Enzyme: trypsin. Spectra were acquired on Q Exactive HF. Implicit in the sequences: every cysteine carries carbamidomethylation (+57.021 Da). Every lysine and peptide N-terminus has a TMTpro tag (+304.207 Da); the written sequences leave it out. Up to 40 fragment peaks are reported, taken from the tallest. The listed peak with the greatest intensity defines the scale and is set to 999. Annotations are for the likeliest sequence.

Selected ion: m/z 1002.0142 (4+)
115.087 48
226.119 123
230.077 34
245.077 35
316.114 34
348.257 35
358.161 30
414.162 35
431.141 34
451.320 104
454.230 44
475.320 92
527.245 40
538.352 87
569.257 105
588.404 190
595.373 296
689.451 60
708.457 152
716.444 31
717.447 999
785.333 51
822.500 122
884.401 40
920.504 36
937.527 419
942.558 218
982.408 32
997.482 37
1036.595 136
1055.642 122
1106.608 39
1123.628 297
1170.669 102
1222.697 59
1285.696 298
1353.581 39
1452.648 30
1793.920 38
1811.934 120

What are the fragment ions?
451.32 = y(1) +K | 538.35 = y(2) +S | 595.37 = y(3) +G | 708.46 = y(4) +L | 822.50 = y(5) +N | 937.53 = y(6) +N(deam) | 1036.60 = y(7) +V | 1123.63 = y(8) +S | 1222.70 = y(9) +V | 475.32 = b(2) +GL | 588.40 = b(3) +L | 717.45 = b(4) +E | 942.56 = b(6) +PQ | 1055.64 = b(7) +I | 1170.67 = b(8) +D | 1285.70 = b(9) +D | 1811.93 = b(14) | 920.50 = y(6)-NH3 | 1106.61 = y(8)-NH3 | 1793.92 = b(14)-H2O | 689.45 = a(4) | 226.12 = int(PQ) | 230.08 = int(N(deam)N) | 245.08 = int(DE) | 316.11 = int(DEA) | 358.16 = int(EEV) | 414.16 = int(PDSN) | 431.14 = int(DEAD) | 454.23 = int(PQID) | 527.25 = int(PDSNL) | 569.26 = int(PQIDD)

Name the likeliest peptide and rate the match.
GLLEPQIDDPDSNLEEVIDEADAVSVN(deam)NLGSK, high, 95% / GLLEPQIDDPDSNLEEVIDEADAVSVNN(deam)LGSK, very low, 5%

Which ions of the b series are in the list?
b2, b3, b4, b6, b7, b8, b9 and b14.

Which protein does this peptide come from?
Endonuclease domain containing 1 (Endod1, D3ZIP8), residues 95 to 126.

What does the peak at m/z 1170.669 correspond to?
It is b(8) at m/z 1170.669: the first 8 residues (GLLEPQID), charge 1+.